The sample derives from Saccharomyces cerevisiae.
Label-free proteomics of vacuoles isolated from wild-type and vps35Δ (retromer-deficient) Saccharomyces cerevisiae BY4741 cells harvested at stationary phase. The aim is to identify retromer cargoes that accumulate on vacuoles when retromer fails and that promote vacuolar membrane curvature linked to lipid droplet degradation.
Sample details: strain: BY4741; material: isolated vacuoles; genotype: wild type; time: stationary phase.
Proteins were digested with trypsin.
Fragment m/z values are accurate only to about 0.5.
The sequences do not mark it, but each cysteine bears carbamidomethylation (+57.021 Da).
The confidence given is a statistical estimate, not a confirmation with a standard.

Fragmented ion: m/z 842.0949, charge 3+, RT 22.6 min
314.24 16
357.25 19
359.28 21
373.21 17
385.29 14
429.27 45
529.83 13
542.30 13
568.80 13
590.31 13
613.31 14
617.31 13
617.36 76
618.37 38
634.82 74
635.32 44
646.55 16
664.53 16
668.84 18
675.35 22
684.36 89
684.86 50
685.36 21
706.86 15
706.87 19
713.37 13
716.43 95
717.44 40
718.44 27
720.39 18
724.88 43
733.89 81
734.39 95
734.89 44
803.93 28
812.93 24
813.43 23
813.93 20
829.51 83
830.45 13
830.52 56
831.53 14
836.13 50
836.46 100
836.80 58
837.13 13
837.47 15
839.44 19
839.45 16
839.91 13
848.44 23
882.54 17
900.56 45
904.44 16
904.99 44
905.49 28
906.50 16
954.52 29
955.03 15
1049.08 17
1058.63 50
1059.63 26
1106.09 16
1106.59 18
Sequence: LSLDPNGHM[Oxidation]ATDVVGTALVEELAR
Posterior probability: 0.90
Other possibilities: -
Theoretical neutral mass: 2523.2639 Da
Cleavages seen: 10 of 23
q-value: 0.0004
Source protein: Vacuolar aminopeptidase 1 (APE1, P14904)
Organism: Saccharomyces cerevisiae
Measured neutral mass: 2523.263 Da
Peptide ends: one end was not made by the enzyme
Residues the ladder does not order: L1-L3, P5-D12, G15-T16, L22-R24
Annotated peaks: 314.24 is b3 | 359.28 is y3 | 429.27 is b4 | 529.83 is y10(2+) | 617.36 is y5 | 618.37 is y5 isotope | 634.82 is b12(2+) | 675.35 is b13-H2O(2+) | 684.36 is b13(2+) | 716.43 is y6 | 717.44 is y6 isotope | 724.88 is b14-H2O(2+) | 733.89 is b14(2+) | 803.93 is b16-H2O(2+) | 812.93 is b16(2+) | 829.51 is y7 | 830.45 is y7 isotope | 836.46 is precursor-H2O(3+) | 839.44 is b17-H2O(2+) | 848.44 is b17(2+) | 882.54 is y8-H2O | 900.56 is y8 | 904.99 is b18(2+) | 954.52 is b19(2+) | 1058.63 is y10 | 1059.63 is y10 isotope | 1106.09 is y21(2+)